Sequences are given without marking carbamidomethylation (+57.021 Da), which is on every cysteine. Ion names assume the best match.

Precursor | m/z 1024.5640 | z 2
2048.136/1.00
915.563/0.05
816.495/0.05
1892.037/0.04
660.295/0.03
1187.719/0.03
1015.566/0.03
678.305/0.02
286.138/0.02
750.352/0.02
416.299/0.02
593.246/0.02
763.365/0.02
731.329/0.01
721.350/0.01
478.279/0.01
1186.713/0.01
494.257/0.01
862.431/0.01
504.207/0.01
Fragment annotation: b3 at 286.138, y3 at 416.299, b7-H2O at 660.295, b7 at 678.305, b8-H2O at 731.329, y7 at 816.495, b9 at 862.431, y8 at 915.563, parent-H2O^2 at 1015.566, y11 at 1186.713, y18 at 1892.037, parent at 2048.136
Match: GVEATGYALSALVTLGELKR 0.90
Formula: C91H154N24O29
Calculated monoisotopic mass: 2047.1314 Da
Precursor mass error: -8.7 ppm
Backbone bonds with an ion: 7 of 19
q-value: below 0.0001
Neutral mass: 2047.113 Da
Residues whose order the peaks leave open: G1-V2, A4-Y7, A8-L9, S10-L12, T14-E17, L18-R20

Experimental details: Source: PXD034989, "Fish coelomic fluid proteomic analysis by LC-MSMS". Protease used: trypsin. Recorded on timsTOF Pro.